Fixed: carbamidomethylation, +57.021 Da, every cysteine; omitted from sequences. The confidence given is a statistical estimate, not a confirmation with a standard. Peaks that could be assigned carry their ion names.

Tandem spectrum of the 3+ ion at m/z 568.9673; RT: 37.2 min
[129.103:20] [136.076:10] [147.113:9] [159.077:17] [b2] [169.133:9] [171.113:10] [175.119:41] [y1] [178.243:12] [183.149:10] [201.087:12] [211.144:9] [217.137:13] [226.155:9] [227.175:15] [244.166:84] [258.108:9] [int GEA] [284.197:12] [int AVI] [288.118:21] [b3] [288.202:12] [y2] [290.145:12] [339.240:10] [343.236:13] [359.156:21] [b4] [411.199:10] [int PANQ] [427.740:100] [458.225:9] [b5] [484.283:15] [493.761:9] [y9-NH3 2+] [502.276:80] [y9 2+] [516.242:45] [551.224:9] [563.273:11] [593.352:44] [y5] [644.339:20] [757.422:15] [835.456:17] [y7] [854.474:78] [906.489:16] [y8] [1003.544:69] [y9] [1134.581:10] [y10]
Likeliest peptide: TGEAVIMPANQPHALR
ID confidence: 99%
Elemental formula: C73H121N23O22S | Theoretical neutral mass: 1703.8777 Da | Precursor mass error: +1.4 ppm | Intensity explained: 42% | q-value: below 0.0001 | Measured neutral mass: 1703.880 Da | Order not fixed by the main ion series: T1-G2, N10-Q11, P12-A14

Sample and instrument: The material is from Moorella thermoacetica ATCC 39073. Sample conditions: strain: ATCC 39073. Cleavage enzyme: trypsin. Peptides were fragmented with HCD and the spectra were recorded on Orbitrap Fusion Lumos.